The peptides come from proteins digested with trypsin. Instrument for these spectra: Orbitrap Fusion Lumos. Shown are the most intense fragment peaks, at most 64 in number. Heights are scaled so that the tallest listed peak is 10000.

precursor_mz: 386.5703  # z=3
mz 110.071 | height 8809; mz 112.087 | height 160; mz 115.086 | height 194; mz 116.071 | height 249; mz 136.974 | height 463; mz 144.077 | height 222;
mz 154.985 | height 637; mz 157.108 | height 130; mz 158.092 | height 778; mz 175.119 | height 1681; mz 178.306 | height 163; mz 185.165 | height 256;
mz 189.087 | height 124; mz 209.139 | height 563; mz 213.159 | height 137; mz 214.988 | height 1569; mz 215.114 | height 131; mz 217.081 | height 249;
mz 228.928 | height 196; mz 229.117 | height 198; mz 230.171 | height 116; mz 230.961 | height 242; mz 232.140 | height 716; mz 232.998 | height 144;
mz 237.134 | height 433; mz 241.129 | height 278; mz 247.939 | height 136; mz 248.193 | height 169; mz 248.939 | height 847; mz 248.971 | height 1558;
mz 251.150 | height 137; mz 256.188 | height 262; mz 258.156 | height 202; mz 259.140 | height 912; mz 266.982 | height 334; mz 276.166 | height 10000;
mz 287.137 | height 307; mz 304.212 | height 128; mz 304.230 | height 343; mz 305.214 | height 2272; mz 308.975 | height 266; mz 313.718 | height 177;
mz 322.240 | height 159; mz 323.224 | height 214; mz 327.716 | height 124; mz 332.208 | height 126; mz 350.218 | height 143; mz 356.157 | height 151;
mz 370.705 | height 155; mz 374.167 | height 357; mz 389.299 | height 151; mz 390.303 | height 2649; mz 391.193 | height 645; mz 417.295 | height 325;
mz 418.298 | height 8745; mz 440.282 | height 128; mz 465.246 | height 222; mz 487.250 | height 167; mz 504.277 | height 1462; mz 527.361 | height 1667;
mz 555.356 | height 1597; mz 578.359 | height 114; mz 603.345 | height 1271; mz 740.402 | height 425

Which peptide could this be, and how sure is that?
[TMTpro]-LHVLDTR (0.99)

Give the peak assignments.
276.166 = y2+ | 110.071 = Imm-H | 418.298 = b1+ | 390.303 = a1+ | 305.214 = tag ion | 175.119 = y1+ | 527.361 = a2+ | 555.356 = b2+ | 504.277 = y4+ | 603.345 = y5+ | 259.140 = y2-NH3+ | 158.092 = y1-NH3+ | 391.193 = y3+ | 209.139 = int(HV-CO) | 237.134 = int(HV) | 740.402 = y6+ | 374.167 = y3-NH3+ | 185.165 = int(VL-CO) | 217.081 = int(DT) | 465.246 = int(HVLD) | 258.156 = y2-H2O+ | 229.117 = int(LD) | 487.250 = y4-NH3+ | 112.087 = Imm-R-NH3 | 370.705 = y6++ | 350.218 = int(HVL) | 213.159 = int(VL) | 157.108 = y1-H2O+ | 189.087 = int(DT-CO) | 327.716 = b3++

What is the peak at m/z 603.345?
m/z 603.345 is identified as y5+, representing the last 5 residues (VLDTR), charge 1+.

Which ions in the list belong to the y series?
y1, y2, y3, y4, y5 and y6.

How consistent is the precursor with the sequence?
Error in ppm: +0.1 (calculated m/z 386.5702).

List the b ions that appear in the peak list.
b1, b2 and b3.